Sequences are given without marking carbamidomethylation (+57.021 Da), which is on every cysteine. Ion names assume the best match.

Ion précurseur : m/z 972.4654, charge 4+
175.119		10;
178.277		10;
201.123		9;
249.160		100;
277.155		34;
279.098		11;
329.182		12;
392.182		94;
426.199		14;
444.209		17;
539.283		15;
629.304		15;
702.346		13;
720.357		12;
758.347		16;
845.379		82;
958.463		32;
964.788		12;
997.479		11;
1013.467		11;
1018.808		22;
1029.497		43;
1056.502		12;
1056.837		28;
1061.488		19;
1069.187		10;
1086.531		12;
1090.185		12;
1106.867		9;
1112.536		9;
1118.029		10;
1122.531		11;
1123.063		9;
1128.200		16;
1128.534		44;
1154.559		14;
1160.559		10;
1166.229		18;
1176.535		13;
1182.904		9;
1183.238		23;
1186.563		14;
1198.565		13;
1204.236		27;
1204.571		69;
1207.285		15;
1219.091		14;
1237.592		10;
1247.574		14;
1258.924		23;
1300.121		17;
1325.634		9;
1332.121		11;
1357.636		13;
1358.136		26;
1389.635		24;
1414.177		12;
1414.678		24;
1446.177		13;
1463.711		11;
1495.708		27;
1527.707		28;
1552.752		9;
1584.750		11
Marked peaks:
  249.160 a2
  392.182 b3
  845.379 y6
  1204.571 y30+++ isotope
  1128.534 y28+++ isotope
  1029.497 y8
  277.155 b2
  958.463 y7
  1056.837 y26+++ isotope
  1527.707 y25++
  1495.708 y25-CH4SO++
  1204.236 y30+++
  1358.136 y23-CH4SO++ isotope
  1414.678 y12-NH3
  1389.635 y23++
  1018.808 y25+++
  1061.488 y18++
  1300.121 y22-CH4SO++
  444.209 internal-DLNT
  1128.200 y28+++
  758.347 y5
  629.304 y4
  1154.559 y20-CH4SO++
  1247.574 y10
  1186.563 y20++
  1357.636 y23-CH4SO++
  702.346 b6-H2O
  1176.535 y9
  1446.177 y24++
  720.357 b6
  1090.185 y27+++
  1056.502 y26+++
  1414.177 y24-CH4SO++
  329.182 internal-LNT
  1584.750 y14-H2O
  1332.121 y22++
  279.098 internal-YD
  1118.029 y19++
  175.119 y1
  1112.536 y9-CH4SO
  201.123 internal-LS
Sequences that fit:
1. IYDLNTIYIDYQHLSM(ox)RENGALAM(ox)AISEQYYR [very high, 99%]
Elemental formula: C172H260N44O55S2 | Error: -0.4 ppm | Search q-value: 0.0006 | Species: Saccharomyces cerevisiae | Order taken from the database: I1-Y2, Y11-Q12, S15-L22, Q29-Y31

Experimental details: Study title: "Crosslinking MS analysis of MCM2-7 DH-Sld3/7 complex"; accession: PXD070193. Sample species: Saccharomyces cerevisiae. The proteins underwent trypsin digestion. Tandem mass spectra were obtained on Orbitrap Fusion Lumos.